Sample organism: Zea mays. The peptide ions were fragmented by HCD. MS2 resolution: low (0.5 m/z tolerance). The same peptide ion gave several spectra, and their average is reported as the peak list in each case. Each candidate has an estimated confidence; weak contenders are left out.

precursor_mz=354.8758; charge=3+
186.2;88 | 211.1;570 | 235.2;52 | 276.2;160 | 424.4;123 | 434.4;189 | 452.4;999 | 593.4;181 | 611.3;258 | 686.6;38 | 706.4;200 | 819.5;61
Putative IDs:
1. KPIIFSMAR (highly likely, 90%)
PTMs: none | Formula: C49H83N13O11S | Cleavages seen: 2 of 8
Peak annotations:
186.2;88 = ? | 211.1;570 = ? | 235.2;52 = ? | 276.2;160 = ? | 424.4;123 = a4 | 434.4;189 = b4-H2O | 452.4;999 = b4 | 593.4;181 = y5-H2O | 611.3;258 = y5 | 686.6;38 = b6 | 706.4;200 = y6-H2O | 819.5;61 = y7-H2O